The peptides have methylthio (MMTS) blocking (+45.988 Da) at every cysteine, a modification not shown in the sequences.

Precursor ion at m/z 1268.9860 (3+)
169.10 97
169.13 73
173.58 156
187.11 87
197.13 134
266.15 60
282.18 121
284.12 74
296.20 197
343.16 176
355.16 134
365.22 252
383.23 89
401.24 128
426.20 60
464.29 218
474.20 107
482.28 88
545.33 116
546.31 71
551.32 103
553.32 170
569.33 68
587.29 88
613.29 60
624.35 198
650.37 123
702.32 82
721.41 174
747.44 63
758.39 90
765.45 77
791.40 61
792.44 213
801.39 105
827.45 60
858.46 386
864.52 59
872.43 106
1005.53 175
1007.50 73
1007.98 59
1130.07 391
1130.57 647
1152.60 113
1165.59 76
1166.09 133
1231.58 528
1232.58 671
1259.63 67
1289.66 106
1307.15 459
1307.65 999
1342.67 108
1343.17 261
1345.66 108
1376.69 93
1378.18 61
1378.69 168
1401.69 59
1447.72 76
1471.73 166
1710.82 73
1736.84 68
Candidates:
- VSLTPAPVVWAAPGEAPPELLCLASHFFPSEGLEVK - 0.90
Modifications: only the fixed ones; Chemical formula: C177H270N40O49S2; Calculated monoisotopic mass: 3803.9307 Da; Mass error: +1.4 ppm; Cleavages seen: 17 of 35; Order taken from the database: V1-S2, L3-T4, P5-A6, P7-V8, P13-E15, P17-L23, P29-E31, G32-K36
Explained peaks: b2-H2O+ at 169.10; b2+ at 187.11; internal-PAP at 266.15; b3-H2O+ at 282.18; internal-PGE at 284.12; internal-PVV at 296.20; internal-APGE at 355.16; internal-PAPV at 365.22; b4-H2O+ at 383.23; b4+ at 401.24; internal-PAPVV at 464.29; internal-PVVW at 482.28; y5+ at 545.33; b6-H2O+ at 551.32; internal-PVVWA at 553.32; b6+ at 569.33; internal-PSEGLE at 613.29; internal-PVVWAA at 624.35; internal-PAPVVW at 650.37; b8-H2O+ at 747.44; b8+ at 765.45; y8+ at 858.46; b9+ at 864.52; y9+ at 1005.53; y20++ at 1130.07; y20++ iso1 at 1130.57; y10+ at 1152.60; y21++ at 1165.59; y21++ iso1 at 1166.09; y11+ at 1289.66; y24++ at 1307.15; y24++ iso1 at 1307.65; y25++ at 1342.67; y25++ iso1 at 1343.17; y12+ at 1376.69; y26++ at 1378.18; y26++ iso1 at 1378.69; y13+ at 1447.72

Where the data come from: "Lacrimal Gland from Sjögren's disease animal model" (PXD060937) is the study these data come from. The sample is from Mus musculus. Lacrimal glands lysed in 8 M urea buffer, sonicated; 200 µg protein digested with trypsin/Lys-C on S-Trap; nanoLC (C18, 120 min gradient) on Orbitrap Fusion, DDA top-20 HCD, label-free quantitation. Digestion: trypsin. The spectra come from Orbitrap Fusion ETD, and fragmentation was by HCD.